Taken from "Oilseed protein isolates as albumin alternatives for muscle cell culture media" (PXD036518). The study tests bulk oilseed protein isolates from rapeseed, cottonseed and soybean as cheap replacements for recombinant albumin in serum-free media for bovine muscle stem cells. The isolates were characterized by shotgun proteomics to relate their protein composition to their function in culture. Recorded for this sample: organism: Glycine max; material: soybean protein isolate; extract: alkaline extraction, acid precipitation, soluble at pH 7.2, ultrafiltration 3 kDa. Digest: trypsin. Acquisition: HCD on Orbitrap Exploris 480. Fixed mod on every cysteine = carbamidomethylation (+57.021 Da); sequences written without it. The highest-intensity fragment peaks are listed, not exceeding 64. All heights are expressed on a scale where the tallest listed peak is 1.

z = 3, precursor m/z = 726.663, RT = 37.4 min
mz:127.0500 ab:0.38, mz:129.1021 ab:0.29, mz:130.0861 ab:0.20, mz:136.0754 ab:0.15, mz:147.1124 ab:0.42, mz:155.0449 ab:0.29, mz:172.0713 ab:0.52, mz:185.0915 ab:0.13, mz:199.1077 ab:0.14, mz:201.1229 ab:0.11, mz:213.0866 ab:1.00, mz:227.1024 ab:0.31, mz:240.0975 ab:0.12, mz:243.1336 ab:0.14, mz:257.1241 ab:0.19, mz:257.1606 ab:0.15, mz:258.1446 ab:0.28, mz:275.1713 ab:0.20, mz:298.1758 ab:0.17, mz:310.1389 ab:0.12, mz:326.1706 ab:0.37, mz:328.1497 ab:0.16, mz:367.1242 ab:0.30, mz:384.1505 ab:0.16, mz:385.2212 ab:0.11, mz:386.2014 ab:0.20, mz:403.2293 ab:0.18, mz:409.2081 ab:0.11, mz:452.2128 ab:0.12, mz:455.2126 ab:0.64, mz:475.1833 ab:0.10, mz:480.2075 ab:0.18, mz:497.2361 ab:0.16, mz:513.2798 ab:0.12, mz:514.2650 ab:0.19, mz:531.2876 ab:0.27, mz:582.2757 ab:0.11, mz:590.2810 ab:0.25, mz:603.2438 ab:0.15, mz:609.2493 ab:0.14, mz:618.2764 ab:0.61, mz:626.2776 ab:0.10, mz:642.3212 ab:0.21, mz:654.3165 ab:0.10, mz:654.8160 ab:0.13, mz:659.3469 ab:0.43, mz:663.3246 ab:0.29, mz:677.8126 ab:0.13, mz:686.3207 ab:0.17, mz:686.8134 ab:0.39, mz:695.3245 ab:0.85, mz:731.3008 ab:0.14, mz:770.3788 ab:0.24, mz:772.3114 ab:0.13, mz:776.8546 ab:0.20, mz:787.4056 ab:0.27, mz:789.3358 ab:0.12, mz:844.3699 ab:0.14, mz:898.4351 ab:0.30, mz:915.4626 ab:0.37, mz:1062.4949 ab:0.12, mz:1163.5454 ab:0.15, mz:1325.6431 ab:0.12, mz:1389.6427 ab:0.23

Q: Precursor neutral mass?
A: (m/z − 1.00728) × 3 = 2176.967 Da.

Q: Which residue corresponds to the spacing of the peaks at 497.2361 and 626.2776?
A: Gap: 129.0415 | Match: glutamate (E) | Residue mass: 129.0426

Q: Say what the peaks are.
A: 147.1124: y1 +K, 275.1713: y2 +Q, 403.2293: y3 +Q, 531.2876: y4 +Q, 659.3469: y5 +Q, 787.4056: y6 +Q, 915.4626: y7 +Q, 1062.4949: y8 +M(+15.99), 1163.5454: y9 +T, 582.2757: y9^2+, 1389.6427: y11 +PE, 695.3245: y11^2+, 776.8546: y12^2+ +Y, 172.0713: b2 +GN, 384.1505: b4 +PD, 497.2361: b5 +I, 626.2776: b6 +E, 789.3358: b7 +Y, 129.1021: y1-H2O, 130.0861: y1-NH3, 257.1606: y2-H2O, 258.1446: y2-NH3, 385.2212: y3-H2O, 386.2014: y3-NH3, 513.2798: y4-H2O, 514.2650: y4-NH3, 642.3212: y5-NH3, 770.3788: y6-NH3, 898.4351: y7-NH3, 1325.6431: y11-CH4SO, 663.3246: y11-CH4SO^2+, 686.3207: y11-H2O^2+, 686.8134: y11-NH3^2+, 155.0449: b2-NH3, 367.1242: b4-NH3, 480.2075: b5-NH3, 609.2493: b6-NH3, 772.3114: b7-NH3, 185.0915: internal-PD-CO, 199.1077: internal-PE-CO, 213.0866: internal-PD, 227.1024: internal-PE, 243.1336: internal-IE, 257.1241: internal-QQ, 310.1389: internal-PET-H2O, 326.1706: internal-PDI, 328.1497: internal-PET, 455.2126: internal-PDIE, 475.1833: internal-PETM(+15.99), 603.2438: internal-PETM(+15.99)Q, 618.2764: internal-PDIEY, 731.3008: internal-PETM(+15.99)QQ, 136.0754: imm(Y)

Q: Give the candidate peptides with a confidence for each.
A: GNPDIEYPETM(+15.99)QQQQQQK (confidence 99%)